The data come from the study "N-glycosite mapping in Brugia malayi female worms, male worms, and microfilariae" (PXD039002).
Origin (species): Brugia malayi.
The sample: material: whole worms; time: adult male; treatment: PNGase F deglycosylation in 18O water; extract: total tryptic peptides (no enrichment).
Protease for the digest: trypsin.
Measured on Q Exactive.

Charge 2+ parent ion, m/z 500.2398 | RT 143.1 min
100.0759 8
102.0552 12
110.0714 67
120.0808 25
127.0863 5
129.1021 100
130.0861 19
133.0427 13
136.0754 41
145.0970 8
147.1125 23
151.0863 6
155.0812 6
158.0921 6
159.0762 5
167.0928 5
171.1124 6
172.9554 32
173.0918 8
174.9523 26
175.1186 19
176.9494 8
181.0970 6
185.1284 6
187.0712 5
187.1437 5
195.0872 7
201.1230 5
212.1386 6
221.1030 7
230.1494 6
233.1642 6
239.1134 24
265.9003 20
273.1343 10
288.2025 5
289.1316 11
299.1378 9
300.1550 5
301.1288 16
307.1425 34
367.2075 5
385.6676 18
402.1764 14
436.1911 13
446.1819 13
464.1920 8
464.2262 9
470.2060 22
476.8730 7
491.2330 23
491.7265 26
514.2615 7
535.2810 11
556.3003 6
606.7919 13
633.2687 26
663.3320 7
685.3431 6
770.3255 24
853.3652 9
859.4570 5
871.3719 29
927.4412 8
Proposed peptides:
1. KTHYYC[Carbamidomethyl]K: 99%
Mods: carbamidomethylation on C6; Formula: C45H66N12O12S; Monoisotopic mass: 998.4644 Da; Protein: BMA-NLP-16, isoform c (Bma-nlp-16, A0A1I9G1J4); Precursor neutral mass: 998.465 Da
Labelled peaks:
147.1125,y1
307.1425,y2
470.2060,y3
633.2687,y4
770.3255,y5
385.6676,y5++
871.3719,y6
436.1911,y6++
230.1494,b2
367.2075,b3
853.3652,b6
129.1021,y1-H2O
130.0861,y1-NH3
289.1316,y2-H2O
212.1386,b2-H2O
491.2330,precursor-H2O++
491.7265,precursor-NH3++
221.1030,internal-TH-H2O
239.1134,internal-TH
273.1343,internal-HY-CO
301.1288,internal-HY
402.1764,internal-THY
464.1920,internal-HYY
110.0714,H immonium
133.0427,C(cam) immonium
136.0754,Y immonium